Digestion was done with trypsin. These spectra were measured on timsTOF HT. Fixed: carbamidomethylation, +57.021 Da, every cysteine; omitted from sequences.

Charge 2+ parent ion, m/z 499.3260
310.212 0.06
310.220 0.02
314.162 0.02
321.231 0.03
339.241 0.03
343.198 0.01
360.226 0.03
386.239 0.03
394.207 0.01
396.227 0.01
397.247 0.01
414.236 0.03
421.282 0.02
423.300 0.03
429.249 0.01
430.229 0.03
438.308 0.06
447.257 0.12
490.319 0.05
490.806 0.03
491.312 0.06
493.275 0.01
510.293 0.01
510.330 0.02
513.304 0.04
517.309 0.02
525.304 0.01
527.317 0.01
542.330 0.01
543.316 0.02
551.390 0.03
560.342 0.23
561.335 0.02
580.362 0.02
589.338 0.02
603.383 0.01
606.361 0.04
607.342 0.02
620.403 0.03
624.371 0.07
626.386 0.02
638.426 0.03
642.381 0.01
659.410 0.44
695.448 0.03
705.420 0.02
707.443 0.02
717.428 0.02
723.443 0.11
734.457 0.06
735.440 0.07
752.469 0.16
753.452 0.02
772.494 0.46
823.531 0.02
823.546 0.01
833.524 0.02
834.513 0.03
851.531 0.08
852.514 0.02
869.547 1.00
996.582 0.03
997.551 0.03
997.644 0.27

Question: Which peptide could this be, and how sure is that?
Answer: KPLVLSNVK, 99%

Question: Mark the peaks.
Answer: 360.226 y3, 447.257 y4, 560.342 y5, 659.410 y6, 772.494 y7, 869.547 y8, 339.241 b3, 438.308 b4, 551.390 b5, 638.426 b6, 752.469 b7, 851.531 b8, 343.198 y3-NH3, 429.249 y4-H2O, 430.229 y4-NH3, 542.330 y5-H2O, 543.316 y5-NH3, 642.381 y6-NH3, 852.514 y8-NH3, 321.231 b3-H2O, 421.282 b4-NH3, 734.457 b7-H2O, 735.440 b7-NH3, 833.524 b8-H2O, 834.513 b8-NH3, 823.546 a8, 490.319 prec-H2O²⁺, 997.644 prec, 310.212 internal PLV, 414.236 internal VLSN, 423.300 internal PLVL, 510.330 internal PLVLS, 624.371 internal PLVLSN